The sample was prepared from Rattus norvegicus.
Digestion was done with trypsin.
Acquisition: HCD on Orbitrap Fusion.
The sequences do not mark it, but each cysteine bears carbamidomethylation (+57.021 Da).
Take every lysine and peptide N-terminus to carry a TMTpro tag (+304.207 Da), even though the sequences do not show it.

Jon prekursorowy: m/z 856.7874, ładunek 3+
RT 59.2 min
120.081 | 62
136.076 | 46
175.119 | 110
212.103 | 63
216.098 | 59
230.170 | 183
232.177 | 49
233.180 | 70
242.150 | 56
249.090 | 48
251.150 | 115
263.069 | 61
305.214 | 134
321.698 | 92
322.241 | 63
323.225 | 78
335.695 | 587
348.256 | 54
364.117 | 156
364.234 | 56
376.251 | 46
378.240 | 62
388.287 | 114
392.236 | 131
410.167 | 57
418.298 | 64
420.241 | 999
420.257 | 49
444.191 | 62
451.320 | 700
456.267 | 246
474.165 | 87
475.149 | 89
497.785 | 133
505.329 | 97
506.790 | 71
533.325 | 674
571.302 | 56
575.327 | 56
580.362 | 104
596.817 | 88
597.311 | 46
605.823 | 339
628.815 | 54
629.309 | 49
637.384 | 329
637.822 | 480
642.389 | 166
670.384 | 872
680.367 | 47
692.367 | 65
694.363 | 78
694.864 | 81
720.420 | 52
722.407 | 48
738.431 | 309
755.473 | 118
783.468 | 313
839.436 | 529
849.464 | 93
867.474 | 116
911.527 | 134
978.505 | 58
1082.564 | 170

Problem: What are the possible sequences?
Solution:
- DIHIQTM(ox)DLVSQETGEK: firm, 99%

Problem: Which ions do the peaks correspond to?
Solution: 216.098 = int SQ, 242.150 = int IQ, 249.090 = int TM(ox), 251.150 = int IH, 263.069 = int M(ox)D, 305.214 = whole tag, 335.695 = b3++, 364.117 = int TM(ox)D, 364.234 = int IHI, 392.236 = b4++, 420.241 = b1, 451.320 = y1, 456.267 = b5++, 497.785 = b6-H2O++, 505.329 = a2, 506.790 = b6++, 533.325 = b2, 571.302 = b7-H2O++, 580.362 = y2, 628.815 = b8-H2O++, 629.309 = b8-NH3++, 637.384 = y3, 637.822 = b8++, 642.389 = a3, 670.384 = b3, 694.363 = b9++, 694.864 = b9++ isotope, 720.420 = y4-H2O, 738.431 = y4, 755.473 = a4, 783.468 = b4, 849.464 = y5-H2O, 867.474 = y5, 911.527 = b5, 978.505 = y6-NH3, 1082.564 = y7

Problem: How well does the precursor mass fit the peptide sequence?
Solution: m/z (calc) = 856.7872; error = +0.2 ppm.

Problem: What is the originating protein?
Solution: STE20-like serine/threonine-protein kinase (Slk, O08815), residues 491 to 507.

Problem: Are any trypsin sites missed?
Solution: There are none.